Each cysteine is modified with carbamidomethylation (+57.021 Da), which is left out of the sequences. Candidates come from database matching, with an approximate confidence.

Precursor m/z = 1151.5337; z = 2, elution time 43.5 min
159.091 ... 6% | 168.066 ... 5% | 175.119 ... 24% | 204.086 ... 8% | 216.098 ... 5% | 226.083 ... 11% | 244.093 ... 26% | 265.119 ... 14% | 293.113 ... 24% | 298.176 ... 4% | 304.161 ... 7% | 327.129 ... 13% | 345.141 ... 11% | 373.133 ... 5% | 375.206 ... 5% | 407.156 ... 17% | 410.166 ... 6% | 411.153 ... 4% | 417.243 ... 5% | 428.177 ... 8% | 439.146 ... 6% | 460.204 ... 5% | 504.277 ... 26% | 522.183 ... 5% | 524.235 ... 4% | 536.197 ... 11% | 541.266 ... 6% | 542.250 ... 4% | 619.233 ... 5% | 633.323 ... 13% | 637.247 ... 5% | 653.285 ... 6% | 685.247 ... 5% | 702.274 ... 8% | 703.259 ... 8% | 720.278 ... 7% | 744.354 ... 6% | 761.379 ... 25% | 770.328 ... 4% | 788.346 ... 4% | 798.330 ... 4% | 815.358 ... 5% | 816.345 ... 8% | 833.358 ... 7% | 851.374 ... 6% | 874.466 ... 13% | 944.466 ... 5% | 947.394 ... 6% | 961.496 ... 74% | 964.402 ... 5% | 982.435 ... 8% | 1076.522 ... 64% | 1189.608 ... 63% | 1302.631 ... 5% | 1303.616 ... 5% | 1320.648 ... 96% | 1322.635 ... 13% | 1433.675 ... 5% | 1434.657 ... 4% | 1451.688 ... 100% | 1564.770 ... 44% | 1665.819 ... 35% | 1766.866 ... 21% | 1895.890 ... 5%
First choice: YENETTLMMLDSIQESLER
ID confidence: 99%
Not ruled out: none
PTMs: none
Chemical formula: C96H156N24O37S2
Precursor error: +1.0 ppm
Observed mass: 2301.053 Da
Stretches of unproven order: Y1-E2
Peak assignments:
mz,ion
175.119,y1
216.098,EN-CO internal
226.083,EN-H2O internal
244.093,EN internal
265.119,a2
293.113,b2
304.161,y2
327.129,NET-H2O internal
345.141,NET internal
373.133,ENE internal
407.156,b3
417.243,y3
504.277,y4
536.197,b4
619.233,b5-H2O
633.323,y5
637.247,b5
720.278,b6-H2O
744.354,y6-NH3
761.379,y6
851.374,b7
874.466,y7
944.466,y8-NH3
961.496,y8
964.402,b8-H2O
1076.522,y9
1189.608,y10
1302.631,y11-H2O
1303.616,y11-NH3
1320.648,y11
1433.675,y12-H2O
1434.657,y12-NH3
1451.688,y12
1564.770,y13
1665.819,y14
1766.866,y15

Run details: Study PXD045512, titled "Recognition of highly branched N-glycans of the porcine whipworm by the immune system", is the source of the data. Organism of origin: Trichuris suis. The proteins were cleaved with trypsin. Instrument: Q Exactive.